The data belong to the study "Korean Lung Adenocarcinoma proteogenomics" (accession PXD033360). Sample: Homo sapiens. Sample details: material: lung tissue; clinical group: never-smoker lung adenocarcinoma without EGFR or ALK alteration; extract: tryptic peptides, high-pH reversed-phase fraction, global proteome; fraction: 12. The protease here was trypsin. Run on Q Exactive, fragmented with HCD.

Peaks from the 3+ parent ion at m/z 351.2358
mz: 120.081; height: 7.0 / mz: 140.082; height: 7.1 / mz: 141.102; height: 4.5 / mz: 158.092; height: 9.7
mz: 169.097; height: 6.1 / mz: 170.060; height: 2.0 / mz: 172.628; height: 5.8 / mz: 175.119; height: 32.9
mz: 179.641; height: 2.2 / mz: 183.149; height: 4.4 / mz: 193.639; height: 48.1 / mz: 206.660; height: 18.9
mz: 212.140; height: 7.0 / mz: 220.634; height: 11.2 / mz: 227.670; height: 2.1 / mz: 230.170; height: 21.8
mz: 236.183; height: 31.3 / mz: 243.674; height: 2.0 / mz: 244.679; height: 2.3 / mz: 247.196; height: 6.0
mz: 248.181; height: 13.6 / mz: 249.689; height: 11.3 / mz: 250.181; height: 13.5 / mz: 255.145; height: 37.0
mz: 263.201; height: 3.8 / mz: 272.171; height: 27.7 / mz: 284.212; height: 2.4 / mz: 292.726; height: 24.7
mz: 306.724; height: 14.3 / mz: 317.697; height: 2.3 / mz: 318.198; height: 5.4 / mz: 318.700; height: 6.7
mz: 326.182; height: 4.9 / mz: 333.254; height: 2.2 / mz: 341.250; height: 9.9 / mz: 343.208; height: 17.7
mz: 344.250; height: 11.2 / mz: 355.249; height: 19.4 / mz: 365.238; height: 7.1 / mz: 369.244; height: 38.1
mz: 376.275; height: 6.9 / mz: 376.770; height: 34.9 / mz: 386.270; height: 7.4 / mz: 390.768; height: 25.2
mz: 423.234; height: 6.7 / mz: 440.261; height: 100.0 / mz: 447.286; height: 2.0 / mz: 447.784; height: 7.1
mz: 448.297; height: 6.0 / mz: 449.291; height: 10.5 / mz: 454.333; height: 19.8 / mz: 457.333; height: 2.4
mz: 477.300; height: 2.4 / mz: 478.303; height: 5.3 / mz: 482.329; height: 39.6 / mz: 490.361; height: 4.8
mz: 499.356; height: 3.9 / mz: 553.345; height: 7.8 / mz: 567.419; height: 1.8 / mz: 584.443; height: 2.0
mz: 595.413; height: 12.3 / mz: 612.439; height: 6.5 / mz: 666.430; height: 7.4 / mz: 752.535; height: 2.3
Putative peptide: [TMT6plex]-RLIPAPR [fairly high]; else [TMT6plex]-RLLPAPR [very low]
Modifications: a TMT 6/10/11-plex tag on the N-terminus | Molecular formula: C45[13C]4H87N14[15N]O10 | Monoisotopic mass: 1050.6865 Da | Matched intensity: 59% | Bond coverage: 6 of 6 | Precursor neutral mass: 1050.686 Da | Residues whose order the peaks leave open: none
Fragment annotation, taking the likeliest candidate:
m/z 440.261: y4
m/z 193.639: b1^2
m/z 482.329: b2-NH3
m/z 255.145: y2-NH3
m/z 175.119: y1
m/z 272.171: y2
m/z 390.768: b5^2
m/z 230.170: whole tag
m/z 355.249: b4^2
m/z 343.208: y3
m/z 306.724: b3^2
m/z 250.181: b2^2
m/z 595.413: b3-NH3
m/z 220.634: y4^2
m/z 158.092: y1-NH3
m/z 553.345: y5
m/z 386.270: b1
m/z 666.430: y6
m/z 423.234: y4-NH3
m/z 612.439: b3
m/z 169.097: PA internal
m/z 326.182: y3-NH3
m/z 141.102: PA-CO internal
m/z 499.356: b2
m/z 584.443: a3